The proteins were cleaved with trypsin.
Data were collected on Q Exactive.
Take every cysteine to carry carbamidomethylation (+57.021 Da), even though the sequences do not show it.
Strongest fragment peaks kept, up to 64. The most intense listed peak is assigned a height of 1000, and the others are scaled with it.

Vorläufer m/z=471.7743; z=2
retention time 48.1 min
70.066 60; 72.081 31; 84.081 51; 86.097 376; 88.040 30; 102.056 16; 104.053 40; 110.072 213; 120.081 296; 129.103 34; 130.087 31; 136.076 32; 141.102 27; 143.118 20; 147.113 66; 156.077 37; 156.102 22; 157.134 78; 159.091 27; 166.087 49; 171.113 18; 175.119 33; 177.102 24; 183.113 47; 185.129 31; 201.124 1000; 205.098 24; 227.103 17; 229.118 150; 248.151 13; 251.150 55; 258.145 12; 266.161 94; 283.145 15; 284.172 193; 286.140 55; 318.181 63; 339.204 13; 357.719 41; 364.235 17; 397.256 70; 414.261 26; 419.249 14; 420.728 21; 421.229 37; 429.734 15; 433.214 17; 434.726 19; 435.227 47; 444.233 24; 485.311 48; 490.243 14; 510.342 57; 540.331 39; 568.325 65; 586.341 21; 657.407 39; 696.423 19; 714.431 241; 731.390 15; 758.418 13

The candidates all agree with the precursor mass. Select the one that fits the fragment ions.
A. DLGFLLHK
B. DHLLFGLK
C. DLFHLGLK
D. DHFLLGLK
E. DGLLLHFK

It is A, DLGFLLHK. How many b and y ions match? 10 for A, 2 for B, 5 for C, 2 for D and 4 for E.

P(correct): 99%
Peaks accounted for: 201.12 = a2; 86.10 = imm L/I; 120.08 = imm F; 714.43 = y6; 110.07 = imm H; 284.17 = y2; 229.12 = b2; 266.16 = y2-H2O; 397.26 = y3; 147.11 = y1; 318.18 = int. LGF; 510.34 = y4; 251.15 = int. LH; 286.14 = b3; 84.08 = imm K-NH3; 357.72 = y6²⁺; 657.41 = y5; 129.10 = y1-H2O; 130.09 = y1-NH3; 88.04 = a1; 414.26 = y7²⁺; 177.10 = int. GF-CO; 205.10 = int. GF; 143.12 = int. LG-CO; 171.11 = int. LG; 364.24 = int. LLH; 258.15 = a3